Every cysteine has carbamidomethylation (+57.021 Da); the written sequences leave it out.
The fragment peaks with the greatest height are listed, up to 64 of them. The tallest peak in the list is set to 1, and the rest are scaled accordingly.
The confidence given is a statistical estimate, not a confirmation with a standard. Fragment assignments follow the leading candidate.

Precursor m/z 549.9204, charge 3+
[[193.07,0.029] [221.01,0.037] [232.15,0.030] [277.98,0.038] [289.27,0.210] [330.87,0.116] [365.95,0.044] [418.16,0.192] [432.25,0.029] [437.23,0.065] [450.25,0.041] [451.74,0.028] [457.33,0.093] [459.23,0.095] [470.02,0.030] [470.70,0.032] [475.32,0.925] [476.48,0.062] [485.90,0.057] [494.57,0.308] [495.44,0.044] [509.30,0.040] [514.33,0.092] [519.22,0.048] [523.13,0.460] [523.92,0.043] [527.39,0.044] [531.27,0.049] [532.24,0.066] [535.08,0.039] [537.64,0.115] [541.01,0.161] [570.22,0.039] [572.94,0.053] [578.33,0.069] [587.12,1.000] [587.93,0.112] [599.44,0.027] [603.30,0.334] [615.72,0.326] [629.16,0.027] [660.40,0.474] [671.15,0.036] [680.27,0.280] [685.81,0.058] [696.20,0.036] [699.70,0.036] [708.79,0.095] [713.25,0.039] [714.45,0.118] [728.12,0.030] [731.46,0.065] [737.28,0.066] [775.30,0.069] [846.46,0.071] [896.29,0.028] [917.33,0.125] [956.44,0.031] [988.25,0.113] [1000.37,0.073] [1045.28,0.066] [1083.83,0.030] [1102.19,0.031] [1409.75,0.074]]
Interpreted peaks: y2 +GR at 232.15 | y3 +G at 289.27 | y4 +E at 418.16 | y5 +G at 475.32 | y7 +GA at 603.30 | y8 +G at 660.40 | y8^2 at 330.87 | y9 +A at 731.46 | y11^2 +AA at 437.23 | y18^2 at 685.81 | b2 +GY at 221.01 | b3 +G at 277.98 | b5 +PG at 432.25 | b6 +S at 519.22 | b10 at 775.30 | b11 +A at 846.46 | b12 +A at 917.33 | b12^2 at 459.23 | b13 +A at 988.25 | b13^2 at 494.57 | b14^2 +G at 523.13 | b16^2 +GA at 587.12 | b17^2 +G at 615.72 | b18^2 +E at 680.27 | b19^2 +G at 708.79 | b20^2 +G at 737.28 | y5-H2O at 457.33 | b12-H2O^2 at 450.25 | b13-H2O^2 at 485.90 | b14-H2O^2 at 514.33 | b16-H2O^2 at 578.33 | a2 at 193.07 | y19^2 or y9-NH3 at 714.45 | y5 iso1 at 476.48
Shortlist:
- GYGPGSGAGAAAAGGAGEGGR 99%
Molecular formula: C66H102N24O26
Monoisotopic mass: 1646.7397 Da
Precursor error: -0.2 ppm
Intensity explained: 80%
Backbone bonds with an ion: 14 of 20
Protein: Major ampullate spidroin 3C variant 1 (MaSp3C1, A0A8X6USJ2)
Precursor neutral mass: 1646.739 Da

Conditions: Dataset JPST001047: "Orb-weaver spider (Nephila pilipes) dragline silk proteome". Organism: Nephila pilipes. Recorded for this sample: material: dragline silk. Enzyme: trypsin. Instrument | LTQ Orbitrap. The fragment scans are low resolution (about ±0.5 m/z).